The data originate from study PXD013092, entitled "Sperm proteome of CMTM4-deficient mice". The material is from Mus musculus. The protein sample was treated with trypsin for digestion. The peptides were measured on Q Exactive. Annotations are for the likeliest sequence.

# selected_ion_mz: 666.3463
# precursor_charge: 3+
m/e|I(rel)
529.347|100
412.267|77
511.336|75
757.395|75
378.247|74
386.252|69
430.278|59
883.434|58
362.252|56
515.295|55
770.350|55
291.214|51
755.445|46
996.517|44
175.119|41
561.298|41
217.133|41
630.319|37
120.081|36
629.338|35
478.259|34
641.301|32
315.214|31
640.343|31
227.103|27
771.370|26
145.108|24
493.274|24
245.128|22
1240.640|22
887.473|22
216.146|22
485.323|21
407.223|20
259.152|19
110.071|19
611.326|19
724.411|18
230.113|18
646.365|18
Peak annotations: 175.12 [y1], 641.30 [y5], 770.35 [y6], 883.43 [y7], 996.52 [y8], 1240.64 [y10], 216.15 [b1], 315.21 [b2], 386.25 [b3], 515.30 [b4], 629.34 [b5], 757.40 [b6], 611.33 [b5-H2O], 120.08 [imm F], 145.11 [whole tag]
Possible identities: {"(+144.10)-AVAENQPFLIEAMTYR": 0.99}
Formula: C87[13C]3H141N22[15N]O26S; Monoisotopic mass: 1996.0210 Da; Matched intensity: 39%; Bond coverage: 11 of 15; From protein: 2-oxoisovalerate dehydrogenase subunit alpha, mitochondrial (Bckdha, P50136); Protein positions: 314-329; Taxon: Mus musculus; Precursor neutral mass: 1996.017 Da